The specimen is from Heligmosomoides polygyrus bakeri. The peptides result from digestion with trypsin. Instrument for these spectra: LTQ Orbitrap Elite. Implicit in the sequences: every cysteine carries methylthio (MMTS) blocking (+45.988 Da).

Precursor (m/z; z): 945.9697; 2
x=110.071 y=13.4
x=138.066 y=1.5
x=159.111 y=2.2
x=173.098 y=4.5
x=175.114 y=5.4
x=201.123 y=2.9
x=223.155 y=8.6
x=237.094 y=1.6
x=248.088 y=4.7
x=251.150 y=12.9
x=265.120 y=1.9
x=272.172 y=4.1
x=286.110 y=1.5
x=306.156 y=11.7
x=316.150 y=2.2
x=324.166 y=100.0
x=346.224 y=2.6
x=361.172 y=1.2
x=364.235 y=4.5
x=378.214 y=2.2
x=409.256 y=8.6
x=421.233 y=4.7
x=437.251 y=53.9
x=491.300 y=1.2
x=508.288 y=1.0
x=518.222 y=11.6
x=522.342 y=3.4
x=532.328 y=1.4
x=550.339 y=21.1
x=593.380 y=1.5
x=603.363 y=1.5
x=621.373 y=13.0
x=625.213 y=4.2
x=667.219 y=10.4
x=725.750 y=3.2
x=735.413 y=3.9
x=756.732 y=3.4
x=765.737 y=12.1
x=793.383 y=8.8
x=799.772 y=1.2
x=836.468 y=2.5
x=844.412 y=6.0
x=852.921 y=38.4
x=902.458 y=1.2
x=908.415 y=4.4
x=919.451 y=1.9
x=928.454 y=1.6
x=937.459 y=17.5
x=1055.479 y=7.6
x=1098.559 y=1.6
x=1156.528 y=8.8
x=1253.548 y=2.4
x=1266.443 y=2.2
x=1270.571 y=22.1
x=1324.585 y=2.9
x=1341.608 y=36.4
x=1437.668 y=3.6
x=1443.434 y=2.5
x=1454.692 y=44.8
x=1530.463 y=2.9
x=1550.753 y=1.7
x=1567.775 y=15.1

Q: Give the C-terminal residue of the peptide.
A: R (arginine).

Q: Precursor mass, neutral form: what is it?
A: Subtract 1.00728 from the m/z and multiply the result by 2: 1889.925 Da.

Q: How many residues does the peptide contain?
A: Its length is 16 residues.

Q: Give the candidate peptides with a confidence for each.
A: SVHILANTFDNEEVFR (confidence 99%)

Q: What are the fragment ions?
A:
m/z 110.07: imm. H
m/z 159.11: a2
m/z 223.16: int. HI-CO
m/z 251.15: int. HI
m/z 306.16: b3-H2O
m/z 324.17: b3
m/z 364.24: int. HIL
m/z 409.26: a4
m/z 437.25: b4
m/z 522.34: a5
m/z 532.33: b5-H2O
m/z 550.34: b5
m/z 593.38: a6
m/z 603.36: b6-H2O
m/z 621.37: b6
m/z 735.41: b7
m/z 793.38: y6
m/z 836.47: b8
m/z 844.41: y14-NH3^2
m/z 852.92: y14^2
m/z 902.46: y15^2
m/z 908.42: y7
m/z 937.46: parent-NH3^2
m/z 1055.48: y8
m/z 1098.56: b10
m/z 1156.53: y9
m/z 1253.55: y10-NH3
m/z 1270.57: y10
m/z 1324.59: y11-NH3
m/z 1341.61: y11
m/z 1437.67: y12-NH3
m/z 1454.69: y12
m/z 1550.75: y13-NH3
m/z 1567.78: y13

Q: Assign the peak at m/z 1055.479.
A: The ion observed at m/z 1055.479 is y8. It represents the last 8 residues (FDNEEVFR), charge 1+.

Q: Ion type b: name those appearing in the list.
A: b3, b4, b5, b6, b7, b8 and b10.

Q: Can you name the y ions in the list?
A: y6, y7, y8, y9, y10, y11, y12, y13, y14 and y15.